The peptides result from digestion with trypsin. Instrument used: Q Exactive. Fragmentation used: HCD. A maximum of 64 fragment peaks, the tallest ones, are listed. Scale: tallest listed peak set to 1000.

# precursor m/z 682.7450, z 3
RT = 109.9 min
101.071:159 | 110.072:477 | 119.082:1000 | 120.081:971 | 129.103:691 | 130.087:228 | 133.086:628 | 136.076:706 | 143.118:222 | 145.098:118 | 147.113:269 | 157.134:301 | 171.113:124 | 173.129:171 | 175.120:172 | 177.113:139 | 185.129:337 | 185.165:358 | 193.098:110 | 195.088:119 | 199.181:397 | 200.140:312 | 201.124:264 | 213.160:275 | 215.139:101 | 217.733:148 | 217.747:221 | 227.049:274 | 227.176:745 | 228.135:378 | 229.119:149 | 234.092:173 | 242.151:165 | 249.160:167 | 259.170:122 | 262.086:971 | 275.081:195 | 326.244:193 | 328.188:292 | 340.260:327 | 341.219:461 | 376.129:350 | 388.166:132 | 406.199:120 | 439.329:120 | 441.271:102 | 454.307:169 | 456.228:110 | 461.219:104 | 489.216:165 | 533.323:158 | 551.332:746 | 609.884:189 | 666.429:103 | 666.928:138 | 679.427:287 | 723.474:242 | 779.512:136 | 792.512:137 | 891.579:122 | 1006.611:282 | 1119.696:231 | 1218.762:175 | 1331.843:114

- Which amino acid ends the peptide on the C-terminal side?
  K = lysine.

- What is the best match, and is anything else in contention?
  TC(cam)NLILIVLDVLKPLGHK
Posterior probability: 99%

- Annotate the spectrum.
  262.086 b2
551.332 y5
129.103 y1-H2O
110.072 imm H
341.219 internal NLI
376.129 b3
340.260 internal LIL
328.188 internal VLD
679.427 y6
1006.611 y9
147.113 y1
1119.696 y10
130.087 y1-NH3
326.244 internal LIV
609.884 y11 2+
1218.762 y11
234.092 a2
454.307 internal NLIL
489.216 b4
666.928 y12 2+ M+1
792.512 y7
779.512 y14 2+
388.166 internal C(cam)NL
891.579 y8
439.329 internal ILIV
1331.843 y12
461.219 a4
666.429 y12 2+
441.271 internal IVLD

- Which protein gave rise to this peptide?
  Developmentally-regulated GTP-binding protein 1 (DRG1, Q9Y295), residues 141 to 158.

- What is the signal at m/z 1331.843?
  Peak at m/z 1331.843, assigned y12: the last 12 residues (IVLDVLKPLGHK), charge 1+.